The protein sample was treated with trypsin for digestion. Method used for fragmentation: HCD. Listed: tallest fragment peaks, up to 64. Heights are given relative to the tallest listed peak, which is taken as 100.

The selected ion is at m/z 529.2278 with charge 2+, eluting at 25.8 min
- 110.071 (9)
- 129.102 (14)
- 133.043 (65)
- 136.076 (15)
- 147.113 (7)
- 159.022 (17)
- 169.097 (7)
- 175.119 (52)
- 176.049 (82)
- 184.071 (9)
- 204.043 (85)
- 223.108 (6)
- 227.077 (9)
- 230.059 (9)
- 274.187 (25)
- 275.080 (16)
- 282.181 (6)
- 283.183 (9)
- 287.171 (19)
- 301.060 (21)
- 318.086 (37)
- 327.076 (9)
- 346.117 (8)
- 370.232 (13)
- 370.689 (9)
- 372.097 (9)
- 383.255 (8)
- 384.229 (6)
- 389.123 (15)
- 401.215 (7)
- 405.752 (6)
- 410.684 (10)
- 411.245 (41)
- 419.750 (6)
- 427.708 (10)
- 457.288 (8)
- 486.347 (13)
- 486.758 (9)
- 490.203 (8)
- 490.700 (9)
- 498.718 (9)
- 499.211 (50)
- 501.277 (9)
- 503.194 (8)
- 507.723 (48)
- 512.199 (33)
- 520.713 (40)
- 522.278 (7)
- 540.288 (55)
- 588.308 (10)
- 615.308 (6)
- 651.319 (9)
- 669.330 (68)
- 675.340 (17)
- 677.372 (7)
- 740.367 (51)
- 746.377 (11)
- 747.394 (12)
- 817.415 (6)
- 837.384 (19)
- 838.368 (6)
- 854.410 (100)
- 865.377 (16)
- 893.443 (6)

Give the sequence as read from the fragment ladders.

Taking the precursor at m/z 529.2278 with its charge of 2+, we get a neutral mass of 1056.441 Da.

y-ion ladder, read starting at the C-terminus, from H2O plus a proton (19.018):
y1 175.119: +156.101 = R
y2 274.187: +99.068 = V
y3 411.245: +137.058 = H
y4 540.288: +129.043 = E
y5 669.330: +129.042 = E
y6 740.367: +71.037 = A
y7 854.410: +114.043 = N
Subtracting the last y ion from MH+: 203.04 = C(+57.02) with the terminal +43.01

The b ions, taken from the N-terminus, build up from a proton (1.007):
b1 204.043: +203.036 = C(+57.02) with the terminal +43.01
b2 318.086: +114.043 = N
b3 389.123: +71.037 = A

The matched sequence, (+43.01)-C(+57.02)NAEEHVR, has a theoretical mass of 1056.441 Da.

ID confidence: almost certain, 99%
Annotation:
ion	m/z
y7	854.410
b1	204.043
a1	176.049
y5	669.330
imm. C(cam)	133.043
y4	540.288
y1	175.119
y6	740.367
y3	411.245
parent-NH3++	520.713
b2	318.086
y2	274.187
b2-NH3	301.060
y7-NH3	837.384
b3	389.123
y7++	427.708
y5-H2O	651.319
b3-NH3	372.097
imm. H	110.071
y6++	370.689
y4-H2O	522.278